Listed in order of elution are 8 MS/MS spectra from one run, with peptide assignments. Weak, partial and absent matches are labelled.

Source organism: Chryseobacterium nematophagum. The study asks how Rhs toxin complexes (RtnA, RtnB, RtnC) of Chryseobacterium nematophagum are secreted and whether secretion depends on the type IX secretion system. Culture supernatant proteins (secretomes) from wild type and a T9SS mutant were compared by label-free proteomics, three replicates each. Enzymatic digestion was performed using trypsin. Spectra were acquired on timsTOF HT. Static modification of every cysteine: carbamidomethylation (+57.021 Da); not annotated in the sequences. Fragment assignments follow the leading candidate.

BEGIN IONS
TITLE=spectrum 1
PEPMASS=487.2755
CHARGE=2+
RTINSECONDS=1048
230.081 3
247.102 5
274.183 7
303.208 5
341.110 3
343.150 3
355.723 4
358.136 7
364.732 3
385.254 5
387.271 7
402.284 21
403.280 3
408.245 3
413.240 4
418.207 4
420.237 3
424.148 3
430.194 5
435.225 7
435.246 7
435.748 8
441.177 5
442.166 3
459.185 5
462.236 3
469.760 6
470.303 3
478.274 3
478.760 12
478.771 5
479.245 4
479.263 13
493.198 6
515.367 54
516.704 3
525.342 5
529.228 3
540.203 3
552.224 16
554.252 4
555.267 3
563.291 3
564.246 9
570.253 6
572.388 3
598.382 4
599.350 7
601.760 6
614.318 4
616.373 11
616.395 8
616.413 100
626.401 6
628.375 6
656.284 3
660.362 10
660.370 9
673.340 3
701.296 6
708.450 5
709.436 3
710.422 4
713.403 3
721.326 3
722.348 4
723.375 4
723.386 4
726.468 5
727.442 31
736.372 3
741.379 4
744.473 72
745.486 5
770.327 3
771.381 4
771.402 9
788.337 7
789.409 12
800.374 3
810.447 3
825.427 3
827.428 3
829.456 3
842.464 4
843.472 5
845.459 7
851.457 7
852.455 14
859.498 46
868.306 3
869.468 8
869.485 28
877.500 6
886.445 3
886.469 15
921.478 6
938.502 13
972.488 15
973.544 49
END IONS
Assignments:
402.284	y3
515.367	y4
616.413	y5
744.473	y6
859.498	y7
230.081	b2
358.136	b3
459.185	b4
827.428	b7
385.254	y3-NH3
726.468	y6-H2O
727.442	y6-NH3
842.464	y7-NH3
341.110	b3-NH3
441.177	b4-H2O
554.252	b5-H2O
478.274	parent-H2O^2+
478.760	parent-NH3^2+
973.544	parent
479.263	parent-NH3^2+ isotope
Suggested sequence: NDQTIVRK
Probability correct: 99%
Explained intensity: 49%; Taxon: Chryseobacterium nematophagum

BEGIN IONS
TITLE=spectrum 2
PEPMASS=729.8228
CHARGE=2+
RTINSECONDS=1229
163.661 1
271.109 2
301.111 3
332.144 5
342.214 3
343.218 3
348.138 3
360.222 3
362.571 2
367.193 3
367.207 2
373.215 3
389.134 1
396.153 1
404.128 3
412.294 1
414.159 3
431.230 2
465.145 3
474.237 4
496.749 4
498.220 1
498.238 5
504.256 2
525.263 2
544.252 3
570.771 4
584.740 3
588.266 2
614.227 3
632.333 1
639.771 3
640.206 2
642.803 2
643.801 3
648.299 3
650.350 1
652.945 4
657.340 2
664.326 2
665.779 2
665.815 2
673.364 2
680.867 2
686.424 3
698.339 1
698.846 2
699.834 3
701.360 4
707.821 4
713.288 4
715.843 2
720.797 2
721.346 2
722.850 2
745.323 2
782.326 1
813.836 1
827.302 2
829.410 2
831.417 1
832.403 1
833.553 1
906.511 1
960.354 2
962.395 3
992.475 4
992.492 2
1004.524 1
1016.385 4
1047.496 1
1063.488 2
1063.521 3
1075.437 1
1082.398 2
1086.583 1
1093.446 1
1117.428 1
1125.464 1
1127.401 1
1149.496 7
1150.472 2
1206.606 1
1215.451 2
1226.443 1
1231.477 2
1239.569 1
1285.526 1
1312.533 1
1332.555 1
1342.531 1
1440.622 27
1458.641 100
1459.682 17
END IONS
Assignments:
367.193	y3
498.238	y4
1016.385	y9
1117.428	y10
1231.477	y11
665.779	y12^2+
342.214	b3
1312.533	b12
1075.437	b10-NH3
1458.641	parent
Suggested sequence: KVNTGCN[+0.9840]ADMGYK
Probability correct: 60%
Next best: something else (40%)

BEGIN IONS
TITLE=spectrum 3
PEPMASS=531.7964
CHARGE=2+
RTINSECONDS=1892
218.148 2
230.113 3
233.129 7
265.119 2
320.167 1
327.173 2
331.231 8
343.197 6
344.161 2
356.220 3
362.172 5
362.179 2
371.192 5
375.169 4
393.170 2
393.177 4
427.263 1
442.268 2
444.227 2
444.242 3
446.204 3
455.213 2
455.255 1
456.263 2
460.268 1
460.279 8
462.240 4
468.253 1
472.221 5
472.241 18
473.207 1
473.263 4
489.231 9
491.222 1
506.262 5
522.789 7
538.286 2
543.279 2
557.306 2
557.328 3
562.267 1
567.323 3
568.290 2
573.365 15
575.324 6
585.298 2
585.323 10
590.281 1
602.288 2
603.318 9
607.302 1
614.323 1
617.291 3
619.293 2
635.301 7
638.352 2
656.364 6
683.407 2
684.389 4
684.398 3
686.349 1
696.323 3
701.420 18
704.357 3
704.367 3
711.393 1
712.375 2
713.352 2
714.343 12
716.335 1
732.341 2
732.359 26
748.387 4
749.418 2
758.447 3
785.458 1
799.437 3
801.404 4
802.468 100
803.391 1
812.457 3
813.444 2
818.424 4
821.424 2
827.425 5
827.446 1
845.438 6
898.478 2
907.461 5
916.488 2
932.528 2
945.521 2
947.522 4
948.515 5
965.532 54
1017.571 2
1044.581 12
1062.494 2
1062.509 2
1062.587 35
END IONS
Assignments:
218.148	y2
331.231	y3
460.279	y4
573.365	y5
701.420	y6
802.468	y7
965.532	y8
362.172	b3
603.318	b5
732.359	b6
845.438	b7
916.488	b8
442.268	y4-H2O
683.407	y6-H2O
684.389	y6-NH3
947.522	y8-H2O
948.515	y8-NH3
344.161	b3-H2O
472.221	b4-H2O
473.207	b4-NH3
585.298	b5-H2O
714.343	b6-H2O
827.425	b7-H2O
898.478	b8-H2O
233.129	a2
575.324	a5
704.367	a6
522.789	parent-H2O^2+
1062.587	parent
230.113	internal TQ
265.119	internal YT
343.197	internal TQL
356.220	internal LEI
371.192	internal QLE
375.169	internal YTQ-H2O
393.177	internal YTQ
472.241	internal TQLE
506.262	internal YTQL
Suggested sequence: PYTQLEIAK
Probability correct: 99%
Explained intensity: 71%

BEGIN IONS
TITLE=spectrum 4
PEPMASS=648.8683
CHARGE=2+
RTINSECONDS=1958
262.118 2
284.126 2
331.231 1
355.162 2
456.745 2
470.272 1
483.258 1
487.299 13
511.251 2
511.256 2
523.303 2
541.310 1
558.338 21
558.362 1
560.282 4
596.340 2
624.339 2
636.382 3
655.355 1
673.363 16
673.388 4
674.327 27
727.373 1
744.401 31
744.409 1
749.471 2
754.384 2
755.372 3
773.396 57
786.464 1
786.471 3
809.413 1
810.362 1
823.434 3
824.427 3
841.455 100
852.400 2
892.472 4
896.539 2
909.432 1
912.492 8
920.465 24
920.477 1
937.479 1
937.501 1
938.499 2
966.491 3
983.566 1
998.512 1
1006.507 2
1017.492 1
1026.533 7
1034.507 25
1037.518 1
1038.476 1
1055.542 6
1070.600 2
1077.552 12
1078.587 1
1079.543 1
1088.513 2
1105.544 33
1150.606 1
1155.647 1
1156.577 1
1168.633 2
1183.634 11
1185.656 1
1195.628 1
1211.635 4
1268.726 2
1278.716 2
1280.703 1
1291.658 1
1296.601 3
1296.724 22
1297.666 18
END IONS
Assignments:
331.231	y3
558.362	y5
673.388	y6
786.471	y7
998.512	y9
1055.542	y10
1183.634	y11
511.251	b5
624.339	b6
966.491	b9
1150.606	b11
1037.518	y10-H2O
483.258	a5
596.340	a6
938.499	a9
1296.724	parent
Suggested sequence: IKGDN[-17.0265]IDNILAK
Probability correct: 40%
Next best: something else (60%)

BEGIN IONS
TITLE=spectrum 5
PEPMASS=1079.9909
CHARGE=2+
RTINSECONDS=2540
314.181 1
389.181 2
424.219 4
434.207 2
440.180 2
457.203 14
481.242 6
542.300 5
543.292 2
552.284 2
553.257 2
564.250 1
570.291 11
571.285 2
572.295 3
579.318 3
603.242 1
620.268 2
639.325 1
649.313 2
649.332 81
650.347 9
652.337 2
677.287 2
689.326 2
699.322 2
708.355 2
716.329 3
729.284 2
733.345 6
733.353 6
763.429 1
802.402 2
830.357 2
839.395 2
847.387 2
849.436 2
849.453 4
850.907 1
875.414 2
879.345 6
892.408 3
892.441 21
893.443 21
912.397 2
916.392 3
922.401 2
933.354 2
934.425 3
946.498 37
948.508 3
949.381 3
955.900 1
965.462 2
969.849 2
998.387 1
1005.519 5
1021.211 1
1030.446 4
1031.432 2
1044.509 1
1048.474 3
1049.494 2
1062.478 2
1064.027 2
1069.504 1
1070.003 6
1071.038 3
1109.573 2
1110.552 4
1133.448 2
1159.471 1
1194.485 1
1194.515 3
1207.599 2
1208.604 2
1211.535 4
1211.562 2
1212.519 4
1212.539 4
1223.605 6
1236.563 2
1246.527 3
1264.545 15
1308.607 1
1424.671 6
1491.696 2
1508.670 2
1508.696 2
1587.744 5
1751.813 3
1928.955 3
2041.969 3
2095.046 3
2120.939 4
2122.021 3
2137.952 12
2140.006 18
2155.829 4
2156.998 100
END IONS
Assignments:
424.219	y4
481.242	y5
552.284	y6
649.332	y7
849.453	y9
946.498	y10
1109.573	y11
1223.605	y12
1424.671	y14
1587.744	y15
850.907	y16^2+
1928.955	y18
1212.519	b10
440.180	b4-H2O
553.257	b5-H2O
716.329	b6-H2O
830.357	b7-H2O
1031.432	b9-H2O
1194.515	b10-H2O
1491.696	b13-H2O
389.181	internal PAGY
Suggested sequence: N[+0.9840]NIDIYNSNYPSLPAGYGGK with an M+1 precursor
Probability correct: 50%
Next best: NN[+0.9840]IDIYNSNYPSLPAGYGGK with an M+1 precursor (40%)

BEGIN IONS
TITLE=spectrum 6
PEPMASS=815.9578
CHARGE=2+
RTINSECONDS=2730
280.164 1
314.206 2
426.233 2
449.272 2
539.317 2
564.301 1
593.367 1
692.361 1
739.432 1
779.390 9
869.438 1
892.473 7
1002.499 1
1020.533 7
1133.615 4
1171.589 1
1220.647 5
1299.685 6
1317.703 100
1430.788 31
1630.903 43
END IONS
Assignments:
449.272	y4
564.301	y5
692.361	y6
779.390	y7
892.473	y8
1020.533	y9
1133.615	y10
1220.647	y11
1317.703	y12
1430.788	y13
314.206	b3
739.432	b7
1299.685	y12-H2O
593.367	b6-H2O
1630.903	parent
426.233	internal PSLQ
539.317	internal PSLQL
Suggested sequence: SILPSLQLSQDSSKK
Probability correct: 99%
Explained intensity: 98%

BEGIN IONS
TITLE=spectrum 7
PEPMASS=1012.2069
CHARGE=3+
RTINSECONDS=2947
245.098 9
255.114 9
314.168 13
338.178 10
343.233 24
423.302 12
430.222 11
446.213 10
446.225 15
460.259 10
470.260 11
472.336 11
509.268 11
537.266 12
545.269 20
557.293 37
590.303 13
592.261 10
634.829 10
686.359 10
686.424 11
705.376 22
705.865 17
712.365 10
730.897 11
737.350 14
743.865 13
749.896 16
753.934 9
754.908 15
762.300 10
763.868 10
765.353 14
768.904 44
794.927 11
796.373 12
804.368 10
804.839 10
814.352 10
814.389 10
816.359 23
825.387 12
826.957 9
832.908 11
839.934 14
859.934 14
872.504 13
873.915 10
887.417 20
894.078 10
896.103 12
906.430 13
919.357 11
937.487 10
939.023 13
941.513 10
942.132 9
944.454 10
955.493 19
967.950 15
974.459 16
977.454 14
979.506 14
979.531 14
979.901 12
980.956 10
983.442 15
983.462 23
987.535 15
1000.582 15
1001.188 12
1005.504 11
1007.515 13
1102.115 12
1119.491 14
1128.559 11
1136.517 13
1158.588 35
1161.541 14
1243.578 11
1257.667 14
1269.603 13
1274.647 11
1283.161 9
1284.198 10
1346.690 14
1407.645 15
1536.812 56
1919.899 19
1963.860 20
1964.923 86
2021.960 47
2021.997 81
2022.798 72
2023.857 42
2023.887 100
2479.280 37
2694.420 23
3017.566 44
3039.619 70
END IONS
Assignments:
343.233	y3
686.424	y6
872.504	y7
987.535	y8
1158.588	y10
1257.667	y11
749.896	y13^2+
1283.161	y22^2+
470.260	b4
557.293	b5
1536.812	b13
768.904	b13^2+
939.023	b16^2+
1346.690	b23^2+
1274.647	y22-NH3^2+
Suggested sequence: VLEQSPLDRLQQQ[+0.9840]IQVGNDWTNKPVK
Probability correct: 60%
Next best: VLEQSPLDRLQ[+0.9840]QQIQVGNDWTNKPVK (15%); VLEQSPLDRLQQ[+0.9840]QIQVGNDWTNKPVK (15%)
Taxon: Chryseobacterium nematophagum

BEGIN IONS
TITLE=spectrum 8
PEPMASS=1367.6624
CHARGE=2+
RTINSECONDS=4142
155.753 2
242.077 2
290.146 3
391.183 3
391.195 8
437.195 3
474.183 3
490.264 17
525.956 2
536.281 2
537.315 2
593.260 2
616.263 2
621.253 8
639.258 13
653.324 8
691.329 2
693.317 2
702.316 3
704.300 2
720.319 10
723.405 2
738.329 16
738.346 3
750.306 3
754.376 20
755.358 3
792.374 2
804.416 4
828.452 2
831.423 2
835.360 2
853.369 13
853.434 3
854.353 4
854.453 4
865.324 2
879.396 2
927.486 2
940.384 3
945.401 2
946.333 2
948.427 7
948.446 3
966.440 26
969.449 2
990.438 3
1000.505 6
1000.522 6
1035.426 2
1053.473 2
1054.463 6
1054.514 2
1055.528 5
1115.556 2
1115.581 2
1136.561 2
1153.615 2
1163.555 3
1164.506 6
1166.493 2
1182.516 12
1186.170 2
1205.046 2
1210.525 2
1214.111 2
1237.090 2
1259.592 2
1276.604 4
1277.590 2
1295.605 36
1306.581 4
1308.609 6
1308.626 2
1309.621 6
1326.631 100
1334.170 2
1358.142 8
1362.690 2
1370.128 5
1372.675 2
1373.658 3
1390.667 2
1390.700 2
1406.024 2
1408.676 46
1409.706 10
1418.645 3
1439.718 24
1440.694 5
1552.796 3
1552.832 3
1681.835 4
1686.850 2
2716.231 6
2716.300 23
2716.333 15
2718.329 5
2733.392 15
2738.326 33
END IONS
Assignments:
290.146	y2
391.195	y3
490.264	y4
653.324	y5
754.376	y6
853.434	y7
1000.505	y8
1115.556	y9
1326.631	y11
1439.718	y12
1552.796	y13
1681.835	y14
639.258	b6
738.329	b7
853.369	b8
966.440	b9
1053.473	b10
1182.516	b11
1295.605	b12
1408.676	b13
1308.626	y11-H2O
1309.621	y11-NH3
474.183	b5-H2O
621.253	b6-H2O
720.319	b7-H2O
835.360	b8-H2O
948.427	b9-H2O
1164.506	b11-H2O
1277.590	b12-H2O
1390.667	b13-H2O
Suggested sequence: SSTTDFVDISEIIPNN[+0.9840]FVTYVTDR
Probability correct: 75%
Next best: SSTTDFVDISEIIPN[+0.9840]NFVTYVTDR (20%)
Taxon: Chryseobacterium nematophagum